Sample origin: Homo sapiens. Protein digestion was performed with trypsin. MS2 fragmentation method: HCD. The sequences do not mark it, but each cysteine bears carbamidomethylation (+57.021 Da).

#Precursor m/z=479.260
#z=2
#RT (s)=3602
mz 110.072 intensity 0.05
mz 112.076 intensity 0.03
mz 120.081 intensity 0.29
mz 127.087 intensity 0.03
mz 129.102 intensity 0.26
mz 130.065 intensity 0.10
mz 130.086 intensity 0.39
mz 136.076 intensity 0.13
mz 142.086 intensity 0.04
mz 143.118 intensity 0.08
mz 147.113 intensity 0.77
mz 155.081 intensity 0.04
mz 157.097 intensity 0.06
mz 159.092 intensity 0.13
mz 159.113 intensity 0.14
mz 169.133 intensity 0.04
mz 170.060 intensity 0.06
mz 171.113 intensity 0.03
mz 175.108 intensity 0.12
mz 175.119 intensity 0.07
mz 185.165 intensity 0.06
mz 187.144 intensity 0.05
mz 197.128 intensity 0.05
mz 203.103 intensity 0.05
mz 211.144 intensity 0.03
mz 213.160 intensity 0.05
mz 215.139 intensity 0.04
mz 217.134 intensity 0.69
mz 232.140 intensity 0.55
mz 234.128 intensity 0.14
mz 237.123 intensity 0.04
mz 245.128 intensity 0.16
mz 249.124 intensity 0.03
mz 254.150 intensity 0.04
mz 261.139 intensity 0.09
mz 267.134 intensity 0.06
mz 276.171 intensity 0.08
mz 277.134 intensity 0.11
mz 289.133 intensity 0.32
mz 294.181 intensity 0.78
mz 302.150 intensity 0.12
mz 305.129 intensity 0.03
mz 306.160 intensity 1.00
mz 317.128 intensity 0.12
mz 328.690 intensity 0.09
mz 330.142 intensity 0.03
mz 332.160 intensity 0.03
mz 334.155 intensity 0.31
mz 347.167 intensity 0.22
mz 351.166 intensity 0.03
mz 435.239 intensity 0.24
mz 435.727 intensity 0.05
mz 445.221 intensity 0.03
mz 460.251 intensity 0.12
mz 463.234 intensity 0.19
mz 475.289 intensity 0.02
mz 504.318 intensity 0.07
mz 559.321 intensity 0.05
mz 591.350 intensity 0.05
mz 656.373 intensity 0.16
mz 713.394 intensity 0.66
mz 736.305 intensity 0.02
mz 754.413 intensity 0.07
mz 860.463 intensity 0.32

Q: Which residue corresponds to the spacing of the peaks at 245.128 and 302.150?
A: The peaks are 57.022 apart, matching glycine (G) with residue mass 57.021.

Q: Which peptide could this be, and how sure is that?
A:
  PFGPVIN(deam)GR (99%)

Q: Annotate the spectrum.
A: 120.081 -> F immonium; 175.119 -> y1; 217.134 -> a2; 232.140 -> y2; 245.128 -> b2; 254.150 -> internal GPV; 302.150 -> b3; 328.690 -> y6(2+); 330.142 -> y3-17; 347.167 -> y3; 460.251 -> y4; 559.321 -> y5; 656.373 -> y6; 713.394 -> y7; 860.463 -> y8

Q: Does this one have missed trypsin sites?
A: There are none.

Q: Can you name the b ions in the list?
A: b2 and b3.

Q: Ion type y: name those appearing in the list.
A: y1, y2, y3, y4, y5, y6, y7 and y8.